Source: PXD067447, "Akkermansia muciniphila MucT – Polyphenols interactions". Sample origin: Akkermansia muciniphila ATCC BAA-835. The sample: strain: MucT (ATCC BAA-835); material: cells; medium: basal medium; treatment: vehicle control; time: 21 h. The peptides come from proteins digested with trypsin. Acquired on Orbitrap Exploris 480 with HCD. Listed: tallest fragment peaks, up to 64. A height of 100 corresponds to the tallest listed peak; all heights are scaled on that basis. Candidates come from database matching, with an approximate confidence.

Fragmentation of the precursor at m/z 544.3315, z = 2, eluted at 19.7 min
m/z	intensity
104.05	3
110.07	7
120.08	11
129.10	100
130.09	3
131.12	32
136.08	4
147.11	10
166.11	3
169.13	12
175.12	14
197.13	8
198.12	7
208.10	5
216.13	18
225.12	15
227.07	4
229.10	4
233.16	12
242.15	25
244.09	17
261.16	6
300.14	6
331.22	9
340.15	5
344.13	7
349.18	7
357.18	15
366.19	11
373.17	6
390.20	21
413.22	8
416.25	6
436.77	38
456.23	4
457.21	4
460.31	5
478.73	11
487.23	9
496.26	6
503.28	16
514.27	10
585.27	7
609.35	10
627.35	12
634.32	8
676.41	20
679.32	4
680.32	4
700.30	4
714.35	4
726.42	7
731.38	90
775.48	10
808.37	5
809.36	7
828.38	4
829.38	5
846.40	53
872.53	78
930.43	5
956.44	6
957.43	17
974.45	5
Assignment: SKPVCITLVK (prob. 99%)
PTMs: none | Chemical formula: C49H90N12O13S | Calculated monoisotopic mass: 1086.6471 Da | Intensity explained: 36% | Bonds covered: 5 of 9 | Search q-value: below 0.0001 | Protein: Uncharacterized protein (Amuc_1385, B2UKT6) | Position in protein: 134-143 | Precursor neutral mass: 1086.648 Da | Order taken from the database: S1-K2, C5-I6, T7-V9
Peak assignments: y1-H2O = 129.10, y8 = 872.53, y8++ = 436.77, y6 = 676.41, b2 = 216.13, int(PVCITL) = 627.35, y7 = 775.48, int(PVCIT) = 514.27, y1 = 147.11, int(PVCI) = 413.22, b2-H2O = 198.12, int(PVC) = 300.14, y4 = 460.31, y1-NH3 = 130.09